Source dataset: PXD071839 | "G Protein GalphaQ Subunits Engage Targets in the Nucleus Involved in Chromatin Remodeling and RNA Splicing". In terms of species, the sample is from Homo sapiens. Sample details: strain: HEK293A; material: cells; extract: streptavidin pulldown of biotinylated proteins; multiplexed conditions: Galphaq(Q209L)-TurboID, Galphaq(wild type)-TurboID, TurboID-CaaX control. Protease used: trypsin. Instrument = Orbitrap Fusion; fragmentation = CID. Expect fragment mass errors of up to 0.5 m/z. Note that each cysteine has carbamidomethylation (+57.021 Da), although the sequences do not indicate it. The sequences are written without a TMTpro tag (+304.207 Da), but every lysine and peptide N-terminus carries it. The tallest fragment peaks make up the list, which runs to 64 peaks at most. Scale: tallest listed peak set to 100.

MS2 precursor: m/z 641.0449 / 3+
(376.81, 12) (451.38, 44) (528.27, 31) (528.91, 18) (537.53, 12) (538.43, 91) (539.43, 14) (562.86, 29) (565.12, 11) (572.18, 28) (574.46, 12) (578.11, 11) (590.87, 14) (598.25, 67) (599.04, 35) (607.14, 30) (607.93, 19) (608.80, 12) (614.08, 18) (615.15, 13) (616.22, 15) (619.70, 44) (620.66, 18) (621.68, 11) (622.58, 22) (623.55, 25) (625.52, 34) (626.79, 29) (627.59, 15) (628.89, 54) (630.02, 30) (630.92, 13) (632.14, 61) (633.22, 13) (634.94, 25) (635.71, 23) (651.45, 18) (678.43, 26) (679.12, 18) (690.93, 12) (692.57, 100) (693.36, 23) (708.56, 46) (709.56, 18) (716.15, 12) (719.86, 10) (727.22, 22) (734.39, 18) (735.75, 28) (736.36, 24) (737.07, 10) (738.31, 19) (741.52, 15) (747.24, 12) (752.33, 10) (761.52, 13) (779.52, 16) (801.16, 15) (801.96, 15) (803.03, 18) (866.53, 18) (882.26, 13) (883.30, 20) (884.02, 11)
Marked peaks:
y1 +K	451.38
y2 +S	538.43
y3 +I	651.45
y4 +G	708.56
y5 +A	779.52
y6 +S	866.53
y8++ +WQ	590.87
b4	741.52
b6++ +WQ	528.27
b10++	692.57
y2 iso1	539.43
y4 iso1	709.56
ID: ISHVWQSAGISK
How sure: high, 99%
Lower-ranked matches: none found
Modified residues: only the fixed ones; Calculated mass: 1920.1078 Da; Precursor error: +2.6 ppm; Share of listed intensity explained: 28%; Bonds covered: 7 of 11; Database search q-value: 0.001; Protein: Tyrosine-protein kinase Mer (MERTK, Q12866)